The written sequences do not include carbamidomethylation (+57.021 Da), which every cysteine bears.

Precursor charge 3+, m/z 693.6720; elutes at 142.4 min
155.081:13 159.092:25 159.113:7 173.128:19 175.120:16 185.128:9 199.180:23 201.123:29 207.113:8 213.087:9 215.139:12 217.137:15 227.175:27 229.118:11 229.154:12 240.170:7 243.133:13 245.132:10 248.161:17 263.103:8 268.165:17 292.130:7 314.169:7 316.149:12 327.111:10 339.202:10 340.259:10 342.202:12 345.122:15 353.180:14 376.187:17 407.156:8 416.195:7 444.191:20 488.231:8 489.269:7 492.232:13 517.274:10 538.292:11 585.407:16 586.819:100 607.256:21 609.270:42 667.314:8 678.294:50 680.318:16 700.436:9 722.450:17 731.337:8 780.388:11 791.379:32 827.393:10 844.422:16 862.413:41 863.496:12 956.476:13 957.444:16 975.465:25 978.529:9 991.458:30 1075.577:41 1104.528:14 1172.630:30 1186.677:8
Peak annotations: 248.161 = y(2), 492.232 = y(4), 607.256 = y(5), 678.294 = y(6), 791.379 = y(7), 862.413 = y(8), 991.458 = y(9), 731.337 = b(6), 844.422 = b(7), 975.465 = b(8), 488.231 = b(8)²⁺, 827.393 = b(7)-NH3, 957.444 = b(8)-H2O, 314.169 = int LEA, 342.202 = int LDL
Best match: QKDMLDLMLEAIADDETK (prob. 0.99)
Modified residues: none | Precursor mass error: +1.4 ppm | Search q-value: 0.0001 | Protein's organism: Nematostella vectensis | Observed mass: 2077.994 Da | Residues whose order the peaks leave open: Q1-D6, D15-E16, T17-K18

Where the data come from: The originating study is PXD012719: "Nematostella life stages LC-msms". Sample from Nematostella vectensis. Digestion of the proteins employed trypsin. Mass spectrometer: Q Exactive. Fragmentation method: HCD.